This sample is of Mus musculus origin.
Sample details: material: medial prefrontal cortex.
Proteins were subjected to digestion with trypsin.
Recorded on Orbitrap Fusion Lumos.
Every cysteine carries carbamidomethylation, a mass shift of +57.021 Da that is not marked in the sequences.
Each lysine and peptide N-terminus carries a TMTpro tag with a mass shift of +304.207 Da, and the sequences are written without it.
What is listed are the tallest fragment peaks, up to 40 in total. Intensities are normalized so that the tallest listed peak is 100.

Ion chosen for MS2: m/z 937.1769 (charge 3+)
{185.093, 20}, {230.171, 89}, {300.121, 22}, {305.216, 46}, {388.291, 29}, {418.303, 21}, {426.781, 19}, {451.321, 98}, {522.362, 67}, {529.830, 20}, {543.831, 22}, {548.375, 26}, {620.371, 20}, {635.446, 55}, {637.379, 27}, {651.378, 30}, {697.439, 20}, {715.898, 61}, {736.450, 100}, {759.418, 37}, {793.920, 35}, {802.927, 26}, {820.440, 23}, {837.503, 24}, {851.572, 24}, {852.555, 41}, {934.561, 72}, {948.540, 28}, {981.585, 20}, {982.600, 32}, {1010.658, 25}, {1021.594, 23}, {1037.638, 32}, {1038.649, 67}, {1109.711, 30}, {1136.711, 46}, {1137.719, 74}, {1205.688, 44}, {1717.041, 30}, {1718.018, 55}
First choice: KDSFSQESSPSSPSDLAK - 99%
PTMs: only the fixed ones
Molecular formula: C103[13C]21H200N24[15N]6O42
Calculated monoisotopic mass: 2808.4963 Da
Precursor mass error: +4.5 ppm
Protein match: Protein piccolo (Pclo, Q9QYX7)
Protein positions: 1330-1347
Protein's organism: Mus musculus
Observed mass: 2808.509 Da
Peak annotations:
185.09	int(SP)
300.12	int(PSD)
305.22	tag ion
426.78	b2^2
451.32	y1
522.36	y2
543.83	b4^2
635.45	y3
651.38	b6^2
715.90	b7^2
759.42	b8^2
793.92	b9-H2O^2
802.93	b9^2
837.50	y5
852.56	b2
934.56	y6
1021.59	y7
1205.69	y9